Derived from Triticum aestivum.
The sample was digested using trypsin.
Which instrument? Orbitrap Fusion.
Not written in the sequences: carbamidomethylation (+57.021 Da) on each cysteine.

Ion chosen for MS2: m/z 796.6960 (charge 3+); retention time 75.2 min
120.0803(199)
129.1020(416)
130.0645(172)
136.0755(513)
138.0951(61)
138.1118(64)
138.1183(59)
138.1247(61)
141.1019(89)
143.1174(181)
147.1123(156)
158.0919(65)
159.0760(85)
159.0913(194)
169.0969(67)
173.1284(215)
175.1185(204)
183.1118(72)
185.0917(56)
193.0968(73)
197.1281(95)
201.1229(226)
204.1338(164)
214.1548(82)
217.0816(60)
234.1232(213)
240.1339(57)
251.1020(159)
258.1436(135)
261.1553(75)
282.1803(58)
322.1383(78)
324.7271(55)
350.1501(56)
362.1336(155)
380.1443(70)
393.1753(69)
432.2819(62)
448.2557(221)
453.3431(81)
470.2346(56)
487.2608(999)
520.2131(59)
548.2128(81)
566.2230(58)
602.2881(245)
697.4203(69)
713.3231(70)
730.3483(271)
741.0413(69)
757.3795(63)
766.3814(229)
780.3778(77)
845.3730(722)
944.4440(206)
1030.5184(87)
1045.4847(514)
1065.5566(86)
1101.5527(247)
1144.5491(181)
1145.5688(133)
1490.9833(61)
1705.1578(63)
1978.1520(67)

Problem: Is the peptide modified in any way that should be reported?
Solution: No modification to report.

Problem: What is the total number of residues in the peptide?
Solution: Length: 21 residues.

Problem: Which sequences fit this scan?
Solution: ESYWYNGTGSVVTVDQDPNTR
Conf.: 99%

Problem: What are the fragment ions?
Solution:
136.0755	immonium Y
158.0919	y_1-NH3+
159.0760	internal GT
159.0913	immonium W
173.1284	internal VT-CO
175.1185	y_1+
183.1118	internal VT-H2O
201.1229	internal VT
217.0816	b_2+
251.1020	internal SY
350.1501	internal YW
362.1336	b_3-H2O+
380.1443	b_3+
470.2346	y_4-NH3+
487.2608	y_4+
548.2128	b_4-H2O+
566.2230	b_4+
602.2881	y_5+
713.3231	y_6-NH3+
730.3483	y_6+
845.3730	y_7+
944.4440	y_8+
1045.4847	y_9+
1144.5491	y_10+

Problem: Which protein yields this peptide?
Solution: Uncharacterized protein (CFC21_068636, A0A9R1KPY1), residues 98 to 118 (shared; other genes: 2).

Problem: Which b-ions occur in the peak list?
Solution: b2, b3 and b4.

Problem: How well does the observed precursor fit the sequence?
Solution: Theory gives m/z 796.6961; the error is then -0.2 ppm.

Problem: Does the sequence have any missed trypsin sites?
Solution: No, none.